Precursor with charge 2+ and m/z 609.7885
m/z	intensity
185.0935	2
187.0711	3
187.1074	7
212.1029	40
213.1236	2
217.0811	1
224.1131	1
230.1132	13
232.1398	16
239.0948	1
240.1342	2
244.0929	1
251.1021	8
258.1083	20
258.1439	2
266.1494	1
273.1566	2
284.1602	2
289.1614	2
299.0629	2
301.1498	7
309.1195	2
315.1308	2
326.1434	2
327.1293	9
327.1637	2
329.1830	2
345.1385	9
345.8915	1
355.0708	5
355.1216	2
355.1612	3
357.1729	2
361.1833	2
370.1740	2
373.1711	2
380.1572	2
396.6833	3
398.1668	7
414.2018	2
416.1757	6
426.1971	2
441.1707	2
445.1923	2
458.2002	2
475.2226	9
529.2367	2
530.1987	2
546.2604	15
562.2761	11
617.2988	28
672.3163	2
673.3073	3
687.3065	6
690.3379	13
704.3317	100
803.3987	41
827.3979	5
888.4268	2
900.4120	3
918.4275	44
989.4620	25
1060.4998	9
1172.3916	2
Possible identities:
1) ASAADVSAANEGR [0.99]
Modifications: none; Monoisotopic mass: 1217.5636 Da; Precursor mass error: -1.0 ppm; Cleavages seen: 10 of 12; Protein: Dynein heavy chain, cytosolic (LMXM_22_1110, E9AVU3); Taxon: Leishmania mexicana; Residues the ladder does not order: A1-S2, G12-R13
Peaks accounted for:
y7	704.3317
y9	918.4275
y8	803.3987
b3-H2O	212.1029
y6	617.2988
y10	989.4620
internal-AAD	258.1083
y2	232.1398
y5	546.2604
b3	230.1132
y4	475.2226
internal-SAAD	345.1385
y11	1060.4998
b4	301.1498
internal-VS	187.1074
b5-H2O	398.1668
b5	416.1757
y7-NH3	687.3065
b8	673.3073
y9-H2O	900.4120
internal-AD	187.0711
y4-NH3	458.2002
y5-NH3	529.2367
a4	273.1566
internal-VSA	258.1439
internal-VSA-H2O	240.1342
internal-AADV	357.1729
y3	361.1833
internal-VSAA	329.1830
internal-ADVS	373.1711
internal-ANE	315.1308
internal-NE	244.0929

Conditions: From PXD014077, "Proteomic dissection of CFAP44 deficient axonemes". Sampled organism(s): Leishmania mexicana MHOM/GT/2001/U1103. Digestion: trypsin. Fragment spectra were generated by HCD and measured on Q Exactive.